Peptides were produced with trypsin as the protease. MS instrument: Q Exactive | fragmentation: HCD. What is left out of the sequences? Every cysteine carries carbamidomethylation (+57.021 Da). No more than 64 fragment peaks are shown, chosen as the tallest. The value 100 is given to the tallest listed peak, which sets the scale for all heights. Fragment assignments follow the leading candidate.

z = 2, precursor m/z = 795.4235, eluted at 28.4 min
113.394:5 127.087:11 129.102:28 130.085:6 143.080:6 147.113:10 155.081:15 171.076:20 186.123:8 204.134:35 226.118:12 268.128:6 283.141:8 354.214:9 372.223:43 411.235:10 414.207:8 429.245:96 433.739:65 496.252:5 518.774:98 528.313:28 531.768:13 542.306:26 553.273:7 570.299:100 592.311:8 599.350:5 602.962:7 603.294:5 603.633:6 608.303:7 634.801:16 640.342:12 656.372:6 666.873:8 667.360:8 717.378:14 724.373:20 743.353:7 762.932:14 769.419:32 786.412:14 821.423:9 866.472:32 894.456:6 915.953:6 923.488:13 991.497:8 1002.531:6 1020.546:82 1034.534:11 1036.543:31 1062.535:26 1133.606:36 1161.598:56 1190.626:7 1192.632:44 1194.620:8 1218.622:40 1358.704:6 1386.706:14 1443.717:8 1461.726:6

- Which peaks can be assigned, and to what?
  127.087 PG-28 internal | 129.102 y1-18 | 130.085 y1-17 | 143.080 P[Oxidation]G-28 internal | 147.113 y1 | 155.081 PG internal | 171.076 P[Oxidation]G internal | 186.123 y2-18 | 204.134 y2 | 226.118 GPA internal | 268.128 GPP[Oxidation] internal | 283.141 GPAG internal | 354.214 y4-18 | 372.223 y4 | 414.207 b4 | 429.245 y5 | 433.739 y10^2+ | 496.252 b11^2+ | 528.313 y6 | 531.768 b12^2+ | 542.306 a6 | 553.273 b6-17 | 570.299 b6 | 599.350 y7 | 656.372 y8 | 666.873 y15^2+ | 724.373 b8 | 769.419 y9 | 786.412 prec-18^2+ | 821.423 b9 | 866.472 y10 | 923.488 y11 | 991.497 b11 | 1020.546 y12 | 1034.534 a12 | 1062.535 b12 | 1133.606 a13 | 1161.598 b13 | 1190.626 a14 | 1218.622 b14 | 1386.706 b16

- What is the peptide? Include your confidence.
  AGERGVPGPP[Oxidation]GAVGPAGK 0.90

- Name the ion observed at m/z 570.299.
  The m/z 570.299 peak is b6, meaning the first 6 residues (AGERGV), charge 1+.

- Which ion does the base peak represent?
  m/z 570.299 is assigned as b6, that is, the first 6 residues (AGERGV), charge 1+.

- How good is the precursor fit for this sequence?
  Calc. m/z 795.4234, error +0.2 ppm.

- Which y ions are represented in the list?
  y1, y2, y4, y5, y6, y7, y8, y9, y10, y11, y12 and y15.